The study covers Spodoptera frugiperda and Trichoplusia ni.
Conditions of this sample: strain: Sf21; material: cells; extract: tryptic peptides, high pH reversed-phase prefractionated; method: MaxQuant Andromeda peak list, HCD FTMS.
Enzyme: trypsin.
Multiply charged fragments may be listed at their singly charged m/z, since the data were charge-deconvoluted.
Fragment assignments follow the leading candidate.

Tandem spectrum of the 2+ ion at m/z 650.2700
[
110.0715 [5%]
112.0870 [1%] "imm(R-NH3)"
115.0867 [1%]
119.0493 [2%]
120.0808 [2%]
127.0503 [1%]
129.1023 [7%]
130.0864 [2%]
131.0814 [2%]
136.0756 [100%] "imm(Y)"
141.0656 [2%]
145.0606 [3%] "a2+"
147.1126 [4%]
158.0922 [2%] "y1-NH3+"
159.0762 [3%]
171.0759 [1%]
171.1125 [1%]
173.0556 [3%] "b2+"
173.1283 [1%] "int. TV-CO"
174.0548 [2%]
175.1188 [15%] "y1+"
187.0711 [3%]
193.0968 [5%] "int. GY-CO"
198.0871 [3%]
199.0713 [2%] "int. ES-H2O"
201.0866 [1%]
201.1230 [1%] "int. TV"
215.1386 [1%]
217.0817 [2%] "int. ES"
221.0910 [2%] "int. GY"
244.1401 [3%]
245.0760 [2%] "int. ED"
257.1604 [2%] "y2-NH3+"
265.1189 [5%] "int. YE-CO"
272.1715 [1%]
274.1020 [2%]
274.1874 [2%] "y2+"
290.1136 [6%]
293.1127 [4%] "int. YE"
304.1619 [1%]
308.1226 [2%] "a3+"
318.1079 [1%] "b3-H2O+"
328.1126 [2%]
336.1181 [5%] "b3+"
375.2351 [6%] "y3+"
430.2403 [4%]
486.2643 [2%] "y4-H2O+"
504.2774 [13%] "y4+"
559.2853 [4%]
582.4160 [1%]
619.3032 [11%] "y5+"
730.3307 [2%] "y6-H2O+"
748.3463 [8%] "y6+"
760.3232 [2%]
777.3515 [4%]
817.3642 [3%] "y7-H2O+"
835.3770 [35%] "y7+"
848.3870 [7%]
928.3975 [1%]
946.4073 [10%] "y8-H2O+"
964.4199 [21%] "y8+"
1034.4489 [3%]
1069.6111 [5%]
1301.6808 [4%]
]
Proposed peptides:
* N[Deamidated]GYESEDETVR	98%
Calculated mass: 1298.5263 Da
Backbone bonds with an ion: 9 of 10
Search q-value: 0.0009
Precursor neutral mass: 1298.525 Da